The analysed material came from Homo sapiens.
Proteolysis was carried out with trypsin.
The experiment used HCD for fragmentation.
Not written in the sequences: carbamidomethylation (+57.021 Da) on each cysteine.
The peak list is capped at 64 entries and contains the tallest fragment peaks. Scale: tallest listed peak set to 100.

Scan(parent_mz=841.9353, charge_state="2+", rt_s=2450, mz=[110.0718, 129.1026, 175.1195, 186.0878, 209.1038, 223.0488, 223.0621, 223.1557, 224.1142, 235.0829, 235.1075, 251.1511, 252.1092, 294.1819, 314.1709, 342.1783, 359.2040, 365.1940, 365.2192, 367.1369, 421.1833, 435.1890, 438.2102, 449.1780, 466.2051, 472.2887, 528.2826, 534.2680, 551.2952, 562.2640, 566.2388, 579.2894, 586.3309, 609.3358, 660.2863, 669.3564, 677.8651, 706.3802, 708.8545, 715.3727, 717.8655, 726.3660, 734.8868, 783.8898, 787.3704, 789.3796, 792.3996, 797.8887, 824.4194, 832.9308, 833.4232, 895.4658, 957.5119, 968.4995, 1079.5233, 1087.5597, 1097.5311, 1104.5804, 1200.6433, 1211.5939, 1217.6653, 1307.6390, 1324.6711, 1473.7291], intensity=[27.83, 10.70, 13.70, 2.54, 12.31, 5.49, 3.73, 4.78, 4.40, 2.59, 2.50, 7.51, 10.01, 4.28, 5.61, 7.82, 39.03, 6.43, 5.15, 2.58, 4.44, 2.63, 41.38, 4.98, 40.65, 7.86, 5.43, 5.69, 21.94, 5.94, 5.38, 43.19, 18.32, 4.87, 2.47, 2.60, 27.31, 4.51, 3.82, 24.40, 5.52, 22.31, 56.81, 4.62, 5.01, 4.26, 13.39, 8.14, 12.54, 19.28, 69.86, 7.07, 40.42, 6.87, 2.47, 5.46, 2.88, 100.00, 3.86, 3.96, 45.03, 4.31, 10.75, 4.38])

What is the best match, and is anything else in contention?
VDNHLFNKENLPSR
How sure: almost certain

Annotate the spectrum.
- imm. H, 110.0718
- y1, 175.1195
- int(HL-CO), 223.1557
- int(NH-CO), 224.1142
- int(HL), 251.1511
- int(NH), 252.1092
- y3-NH3, 342.1783
- y3, 359.2040
- int(NHL), 365.1940
- int(DNH), 367.1369
- a4, 438.2102
- b4-NH3, 449.1780
- b4, 466.2051
- y4, 472.2887
- a5, 551.2952
- b5-NH3, 562.2640
- b5, 579.2894
- y5, 586.3309
- y10 2+, 609.3358
- y11-NH3 2+, 669.3564
- y11 2+, 677.8651
- y6, 715.3727
- y12 2+, 734.8868
- y13-NH3 2+, 783.8898
- y13 2+, 792.3996
- parent-H2O 2+, 832.9308
- parent-NH3 2+, 833.4232
- y8, 957.5119
- b8, 968.4995
- b9-H2O, 1079.5233
- y9-NH3, 1087.5597
- b9, 1097.5311
- y9, 1104.5804
- y10-NH3, 1200.6433
- y10, 1217.6653
- b11-NH3, 1307.6390
- b11, 1324.6711

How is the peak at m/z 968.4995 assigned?
m/z 968.4995 is b8: the first 8 residues (VDNHLFNK), charge 1+.